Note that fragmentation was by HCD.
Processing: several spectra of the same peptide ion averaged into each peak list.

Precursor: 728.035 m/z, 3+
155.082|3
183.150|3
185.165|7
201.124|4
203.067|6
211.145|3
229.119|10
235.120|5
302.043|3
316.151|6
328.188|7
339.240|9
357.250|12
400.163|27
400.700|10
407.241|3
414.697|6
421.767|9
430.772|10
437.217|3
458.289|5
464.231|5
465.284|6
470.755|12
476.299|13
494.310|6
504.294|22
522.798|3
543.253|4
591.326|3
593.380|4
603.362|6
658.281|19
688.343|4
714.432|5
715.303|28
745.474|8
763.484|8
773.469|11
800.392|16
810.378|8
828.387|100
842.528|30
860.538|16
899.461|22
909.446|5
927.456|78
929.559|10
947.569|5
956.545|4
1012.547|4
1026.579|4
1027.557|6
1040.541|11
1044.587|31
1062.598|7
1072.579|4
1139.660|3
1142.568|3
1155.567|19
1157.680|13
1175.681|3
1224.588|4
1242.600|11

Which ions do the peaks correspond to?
[(155.08, "internal PG"), (183.15, "internal PL-CO"), (201.12, "internal LD-CO"), (203.07, "internal DS"), (211.15, "internal PL"), (229.12, "internal LD"), (316.15, "internal LDS"), (328.19, "internal VLD"), (339.24, "y3-H2O"), (357.25, "y3"), (414.70, "b7²⁺"), (464.23, "b8²⁺"), (470.76, "y8²⁺"), (543.25, "b4"), (658.28, "b5"), (715.30, "b6"), (800.39, "a7"), (810.38, "b7-H2O"), (828.39, "b7"), (899.46, "a8"), (909.45, "b8-H2O"), (927.46, "b8"), (1012.55, "a9"), (1040.54, "b9"), (1142.57, "y10"), (1155.57, "b10"), (1224.59, "b11-H2O"), (1242.60, "b11")]

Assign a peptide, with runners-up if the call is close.
ERQEDGLVLDSPGLVH(+79.97)PLK
Probability correct: 0.99

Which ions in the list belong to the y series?
y3, y8 and y10.